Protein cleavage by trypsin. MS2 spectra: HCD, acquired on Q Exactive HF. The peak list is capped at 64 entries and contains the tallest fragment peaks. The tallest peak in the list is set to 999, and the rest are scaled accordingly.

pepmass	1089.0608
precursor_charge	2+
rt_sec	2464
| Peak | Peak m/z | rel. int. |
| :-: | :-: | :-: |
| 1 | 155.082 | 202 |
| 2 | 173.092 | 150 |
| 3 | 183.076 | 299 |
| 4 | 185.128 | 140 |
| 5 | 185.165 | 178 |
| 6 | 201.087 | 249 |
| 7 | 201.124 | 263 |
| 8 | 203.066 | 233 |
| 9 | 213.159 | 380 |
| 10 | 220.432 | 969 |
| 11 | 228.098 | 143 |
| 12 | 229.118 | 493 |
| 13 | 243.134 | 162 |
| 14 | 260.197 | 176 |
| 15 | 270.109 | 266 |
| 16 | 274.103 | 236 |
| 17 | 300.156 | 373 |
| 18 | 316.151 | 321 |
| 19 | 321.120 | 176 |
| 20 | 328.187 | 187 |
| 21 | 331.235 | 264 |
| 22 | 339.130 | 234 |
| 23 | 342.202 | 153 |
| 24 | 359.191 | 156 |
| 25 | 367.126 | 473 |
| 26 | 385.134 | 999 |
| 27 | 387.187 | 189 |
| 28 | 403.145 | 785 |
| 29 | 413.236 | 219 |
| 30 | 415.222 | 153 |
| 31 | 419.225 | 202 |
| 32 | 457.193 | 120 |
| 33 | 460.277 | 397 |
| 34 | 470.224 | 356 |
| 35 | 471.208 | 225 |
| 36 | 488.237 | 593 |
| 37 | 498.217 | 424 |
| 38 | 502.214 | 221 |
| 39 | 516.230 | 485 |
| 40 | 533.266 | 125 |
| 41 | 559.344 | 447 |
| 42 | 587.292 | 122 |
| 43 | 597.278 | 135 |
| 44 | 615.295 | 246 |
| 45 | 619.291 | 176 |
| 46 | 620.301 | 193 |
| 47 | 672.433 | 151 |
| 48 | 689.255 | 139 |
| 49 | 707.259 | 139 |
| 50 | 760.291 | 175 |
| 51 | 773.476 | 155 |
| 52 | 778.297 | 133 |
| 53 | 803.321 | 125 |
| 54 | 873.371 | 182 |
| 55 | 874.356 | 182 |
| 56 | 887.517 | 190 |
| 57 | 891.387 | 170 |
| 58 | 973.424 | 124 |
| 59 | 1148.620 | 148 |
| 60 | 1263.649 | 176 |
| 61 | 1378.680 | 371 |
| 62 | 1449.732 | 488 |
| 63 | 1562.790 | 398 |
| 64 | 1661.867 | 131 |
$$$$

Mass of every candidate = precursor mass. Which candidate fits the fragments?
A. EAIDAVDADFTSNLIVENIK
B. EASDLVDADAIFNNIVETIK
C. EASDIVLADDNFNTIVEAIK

Final answer: C, EASDIVLADDNFNTIVEAIK.

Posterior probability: 90%
Fragment assignments: y2+ at 260.20 | y3+ at 331.24 | y4+ at 460.28 | y5+ at 559.34 | y6+ at 672.43 | y7+ at 773.48 | y8+ at 887.52 | y10+ at 1148.62 | y11+ at 1263.65 | y12+ at 1378.68 | y13+ at 1449.73 | y14+ at 1562.79 | y15+ at 1661.87 | b2+ at 201.09 | b4+ at 403.15 | b5+ at 516.23 | b6+ at 615.30 | b2-H2O+ at 183.08 | b3-H2O+ at 270.11 | b4-H2O+ at 385.13 | b5-H2O+ at 498.22 | b6-H2O+ at 597.28 | a2+ at 173.09 | a5+ at 488.24 | internal LA at 185.13 | internal IV-CO at 185.17 | internal DI-CO at 201.12 | internal SD at 203.07 | internal IV at 213.16 | internal DI at 229.12 | internal ASD at 274.10 | internal LAD at 300.16 | internal SDI at 316.15 | internal DIV at 328.19 | internal IVE at 342.20 | internal ASDI at 387.19 | internal IVEA at 413.24